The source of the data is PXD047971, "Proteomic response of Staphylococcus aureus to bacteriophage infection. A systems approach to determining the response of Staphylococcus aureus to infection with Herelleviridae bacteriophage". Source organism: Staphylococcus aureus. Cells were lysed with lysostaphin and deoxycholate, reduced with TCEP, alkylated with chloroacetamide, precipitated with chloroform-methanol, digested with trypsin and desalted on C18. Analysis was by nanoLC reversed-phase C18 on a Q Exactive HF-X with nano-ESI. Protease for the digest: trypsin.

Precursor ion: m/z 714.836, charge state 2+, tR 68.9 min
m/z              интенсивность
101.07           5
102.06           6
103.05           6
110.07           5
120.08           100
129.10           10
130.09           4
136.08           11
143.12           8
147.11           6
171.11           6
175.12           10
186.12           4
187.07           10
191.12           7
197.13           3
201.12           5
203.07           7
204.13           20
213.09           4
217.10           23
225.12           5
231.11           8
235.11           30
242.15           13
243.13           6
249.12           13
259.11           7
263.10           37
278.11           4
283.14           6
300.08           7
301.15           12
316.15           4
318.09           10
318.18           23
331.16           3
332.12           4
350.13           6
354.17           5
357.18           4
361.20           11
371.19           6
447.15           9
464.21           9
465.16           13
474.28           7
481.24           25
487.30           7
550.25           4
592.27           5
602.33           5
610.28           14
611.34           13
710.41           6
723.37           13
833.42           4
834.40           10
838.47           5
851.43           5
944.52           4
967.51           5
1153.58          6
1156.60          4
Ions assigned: y1 +K = 147.11, y2 +G = 204.13, y3 +N = 318.18, y4 +Y = 481.24, y5 +E = 610.28, y6 +L = 723.37, y7 +Q = 851.43, b2 +FD = 263.10, b3 +S = 350.13, b4 +D = 465.16, y1-H2O = 129.10, y1-NH3 = 130.09, y2-H2O = 186.12, y3-NH3 = 301.15, y4-NH3 = 464.21, y5-H2O = 592.27, y7-H2O = 833.42, y7-NH3 = 834.40, b3-H2O = 332.12, b4-H2O = 447.15, a2 = 235.11, int DS = 203.07, int LE-H2O = 225.12, int IQ = 242.15, int LE = 243.13, int YN = 278.11, int DSD-H2O = 300.08, int SDI = 316.15, int DSD = 318.09, int DIQ = 357.18, int QLE = 371.19, immonium Q = 101.07, immonium E = 102.06, immonium F = 120.08, immonium Y = 136.08
Match: FDSDIQLEYNGK
Est. probability: 99%
Modifications: none
Molecular formula: C63H93N15O23
Neutral mass: 1427.657 Da
Residues the ladder does not order: F1-D2
Probable co-eluting peptide: EFGEEQVHIWR [z=2] - y1 = 175.12, y2 = 361.20, y3 = 474.28, y4 = 611.34, y5 = 710.41, y6 = 838.47, y7 = 967.51, y9 = 1153.58